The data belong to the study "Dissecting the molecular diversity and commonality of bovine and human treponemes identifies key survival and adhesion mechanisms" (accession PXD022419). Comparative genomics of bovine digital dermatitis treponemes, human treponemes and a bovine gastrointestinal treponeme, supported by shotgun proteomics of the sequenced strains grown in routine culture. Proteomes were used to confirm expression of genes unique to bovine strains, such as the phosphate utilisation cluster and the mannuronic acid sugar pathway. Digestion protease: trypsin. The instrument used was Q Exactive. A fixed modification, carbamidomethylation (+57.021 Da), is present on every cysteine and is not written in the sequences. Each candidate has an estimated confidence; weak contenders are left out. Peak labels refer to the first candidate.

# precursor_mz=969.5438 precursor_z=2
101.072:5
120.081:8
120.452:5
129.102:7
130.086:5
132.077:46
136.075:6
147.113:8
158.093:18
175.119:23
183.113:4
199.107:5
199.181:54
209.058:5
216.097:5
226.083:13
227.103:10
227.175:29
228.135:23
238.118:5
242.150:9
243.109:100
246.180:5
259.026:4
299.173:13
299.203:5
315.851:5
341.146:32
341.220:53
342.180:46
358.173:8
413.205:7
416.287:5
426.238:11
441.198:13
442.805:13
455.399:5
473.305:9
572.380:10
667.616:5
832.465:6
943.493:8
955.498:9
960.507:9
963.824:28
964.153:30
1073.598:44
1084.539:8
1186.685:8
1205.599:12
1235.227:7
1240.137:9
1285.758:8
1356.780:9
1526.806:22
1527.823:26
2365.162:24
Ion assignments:
101.07  imm Q
129.10  y1-H2O
130.09  y1-NH3
147.11  y1
199.18  a2
227.18  b2
228.14  internal GGL
246.18  y2
299.17  internal INA
341.15  internal PEN
341.22  b3
416.29  y4
473.31  y5
572.38  y6
832.47  y8
943.49  y9-NH3
960.51  y9
1073.60  y10
1186.69  y11
1526.81  y14
ID: LINAPENILQEMVGGLVK [0.99]
Mods: none | Theoretical neutral mass: 1937.0656 Da | Intensity explained: 39% | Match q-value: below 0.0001 | Source protein: Dihydroxyacetone kinase subunit DhaK (dhaK, A0A0B7H1D8) | Location: 4-21 | Neutral mass: 1937.073 Da | Residues the ladder does not order: P5-N7, E11-M12, G15-L16